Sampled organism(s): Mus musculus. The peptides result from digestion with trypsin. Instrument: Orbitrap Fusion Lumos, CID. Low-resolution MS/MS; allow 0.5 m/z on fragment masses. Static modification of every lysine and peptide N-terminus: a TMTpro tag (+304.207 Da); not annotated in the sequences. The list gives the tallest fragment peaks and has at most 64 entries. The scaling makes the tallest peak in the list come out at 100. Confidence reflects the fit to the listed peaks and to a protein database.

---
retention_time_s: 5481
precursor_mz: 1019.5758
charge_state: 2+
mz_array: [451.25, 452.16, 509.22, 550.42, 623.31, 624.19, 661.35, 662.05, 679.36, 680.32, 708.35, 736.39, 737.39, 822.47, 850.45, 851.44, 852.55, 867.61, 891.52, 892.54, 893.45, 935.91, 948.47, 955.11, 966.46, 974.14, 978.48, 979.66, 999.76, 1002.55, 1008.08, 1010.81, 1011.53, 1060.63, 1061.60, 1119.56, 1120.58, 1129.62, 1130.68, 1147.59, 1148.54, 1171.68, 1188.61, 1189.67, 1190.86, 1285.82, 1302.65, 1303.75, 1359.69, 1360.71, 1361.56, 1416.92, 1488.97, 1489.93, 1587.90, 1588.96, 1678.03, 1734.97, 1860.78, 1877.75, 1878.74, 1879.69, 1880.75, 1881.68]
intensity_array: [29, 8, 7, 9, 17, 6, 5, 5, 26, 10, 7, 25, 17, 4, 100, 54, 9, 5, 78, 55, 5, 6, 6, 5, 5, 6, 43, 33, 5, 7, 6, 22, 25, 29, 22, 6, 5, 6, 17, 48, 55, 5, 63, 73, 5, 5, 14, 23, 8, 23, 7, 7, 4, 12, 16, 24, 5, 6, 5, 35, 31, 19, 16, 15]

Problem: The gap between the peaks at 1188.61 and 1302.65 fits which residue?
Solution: gap=114.04; residue=asparagine (N); residue mass=114.04

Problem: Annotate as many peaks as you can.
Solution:
451.25	y1 +K
550.42	y2 +V
679.36	y3 +E
891.52	y5 +PD
978.48	y6 +S
1188.61	y8 +PL
1302.65	y9 +N
509.22	b2 +GF
623.31	b3 +N
736.39	b4 +L
850.45	b5 +N
1060.63	b7 +PL
1147.59	b8 +S
1359.69	b10 +PD
1587.90	b12 +EV
661.35	y3-H2O
1171.68	y8-NH3
1129.62	b8-H2O
1130.68	b8-NH3
822.47	a5
1119.56	a8
1010.81	parent-H2O^2+
1011.53	parent-NH3^2+
452.16	y1 M+1
624.19	b3 M+1
680.32	y3 M+1
851.44	b5 M+1
892.54	y5 M+1
979.66	y6 M+1
1061.60	b7 M+1

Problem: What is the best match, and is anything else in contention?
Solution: GFNLNPLSPDEVK
Assignment confidence: 99%
Close rivals: -

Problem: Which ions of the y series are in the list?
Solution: y1, y2, y3, y5, y6, y8 and y9.

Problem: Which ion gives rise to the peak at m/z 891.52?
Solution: mz=891.52; ion=y5; description=the last 5 residues (PDEVK), charge 1+

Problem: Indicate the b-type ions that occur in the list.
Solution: b2, b3, b4, b5, b7, b8, b10 and b12.

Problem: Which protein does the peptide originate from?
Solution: p53 and DNA damage-regulated protein 1 (Pdrg1, P59048), residues 113 to 125.